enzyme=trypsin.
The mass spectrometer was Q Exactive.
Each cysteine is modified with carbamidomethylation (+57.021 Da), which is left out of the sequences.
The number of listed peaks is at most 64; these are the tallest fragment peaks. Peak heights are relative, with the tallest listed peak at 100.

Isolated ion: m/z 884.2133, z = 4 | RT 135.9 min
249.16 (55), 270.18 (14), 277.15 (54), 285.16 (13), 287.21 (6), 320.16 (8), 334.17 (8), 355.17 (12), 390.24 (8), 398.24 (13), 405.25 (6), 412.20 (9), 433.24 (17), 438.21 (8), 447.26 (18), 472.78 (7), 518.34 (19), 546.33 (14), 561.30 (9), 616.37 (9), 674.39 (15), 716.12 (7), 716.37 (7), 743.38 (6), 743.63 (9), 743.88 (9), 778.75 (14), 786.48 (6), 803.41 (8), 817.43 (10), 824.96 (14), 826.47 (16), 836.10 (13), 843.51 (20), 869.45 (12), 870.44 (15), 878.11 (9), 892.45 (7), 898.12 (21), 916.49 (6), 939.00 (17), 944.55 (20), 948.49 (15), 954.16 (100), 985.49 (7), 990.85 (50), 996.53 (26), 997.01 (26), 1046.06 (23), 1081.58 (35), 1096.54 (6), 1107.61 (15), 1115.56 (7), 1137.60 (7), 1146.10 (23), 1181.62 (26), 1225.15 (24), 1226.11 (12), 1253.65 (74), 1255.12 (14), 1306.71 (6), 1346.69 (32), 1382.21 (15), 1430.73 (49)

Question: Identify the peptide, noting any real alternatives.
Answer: YLLGVQPAWGSAEAVDIDRSVAQYTGGIAKLER
Estimated probability: 99%

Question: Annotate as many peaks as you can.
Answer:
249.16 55 a2
270.18 14 int LGV
277.15 54 b2
285.16 13 int GVQ
287.21 6 ?
320.16 8 ?
334.17 8 ?
355.17 12 int PAW
390.24 8 b3
398.24 13 int LGVQ
405.25 6 ?
412.20 9 int PAWG
433.24 17 ?
438.21 8 ?
447.26 18 b4
472.78 7 y9++
518.34 19 a5
546.33 14 b5
561.30 9 ?
616.37 9 y5
674.39 15 b6
716.12 7 ?
716.37 7 ?
743.38 6 ?
743.63 9 ?
743.88 9 ?
778.75 14 ?
786.48 6 y7
803.41 8 ?
817.43 10 ?
824.96 14 y15++
826.47 16 y8-NH3
836.10 13 y24+++
843.51 20 y8
869.45 12 ?
870.44 15 ?
878.11 9 ?
892.45 7 ?
898.12 21 y25+++
916.49 6 ?
939.00 17 y17++
944.55 20 y9
948.49 15 ?
954.16 100 y27+++
985.49 7 ?
990.85 50 ?
996.53 26 y18++
997.01 26 ?
1046.06 23 y19++
1081.58 35 y20++
1096.54 6 ?
1107.61 15 y10
1115.56 7 ?
1137.60 7 y21-NH3++
1146.10 23 y21++
1181.62 26 y22++
1225.15 24 y23++
1226.11 12 ?
1253.65 74 y24++
1255.12 14 ?
1306.71 6 y12
1346.69 32 y25++
1382.21 15 y26++
1430.73 49 y27++